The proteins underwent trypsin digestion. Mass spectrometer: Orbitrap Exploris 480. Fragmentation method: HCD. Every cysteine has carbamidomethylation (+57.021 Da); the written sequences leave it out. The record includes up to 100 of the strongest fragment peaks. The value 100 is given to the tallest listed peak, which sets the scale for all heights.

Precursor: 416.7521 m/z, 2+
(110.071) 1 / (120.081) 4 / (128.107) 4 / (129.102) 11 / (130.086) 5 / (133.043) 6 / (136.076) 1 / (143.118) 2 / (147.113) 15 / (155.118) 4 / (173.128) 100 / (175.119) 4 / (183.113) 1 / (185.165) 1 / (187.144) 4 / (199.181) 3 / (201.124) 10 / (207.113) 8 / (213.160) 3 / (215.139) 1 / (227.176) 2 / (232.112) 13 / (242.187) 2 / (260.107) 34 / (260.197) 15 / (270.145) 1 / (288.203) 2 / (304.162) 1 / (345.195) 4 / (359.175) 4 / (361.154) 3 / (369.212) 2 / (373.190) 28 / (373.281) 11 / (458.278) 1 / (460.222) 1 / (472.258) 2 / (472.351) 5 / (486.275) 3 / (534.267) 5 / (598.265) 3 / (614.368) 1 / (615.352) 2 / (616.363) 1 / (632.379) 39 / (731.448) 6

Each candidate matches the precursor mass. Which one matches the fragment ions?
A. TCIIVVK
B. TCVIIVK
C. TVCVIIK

Select C (TVCVIIK). b and y ions with a match: 2 for A, 4 for B and 9 for C.

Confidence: 0.99
Peak annotations:
147.113 y1
260.197 y2
373.281 y3
472.351 y4
632.379 y5
731.448 y6
201.124 b2
361.154 b3
460.222 b4
129.102 y1-H2O
130.086 y1-NH3
242.187 y2-H2O
615.352 y5-NH3
183.113 b2-H2O
173.128 a2
185.165 int. VI-CO
199.181 int. II-CO
213.160 int. VI
227.176 int. II
232.112 int. VC-CO
260.107 int. VC
359.175 int. VCV
373.190 int. CVI
472.258 int. VCVI
486.275 int. CVII
133.043 imm. C(cam)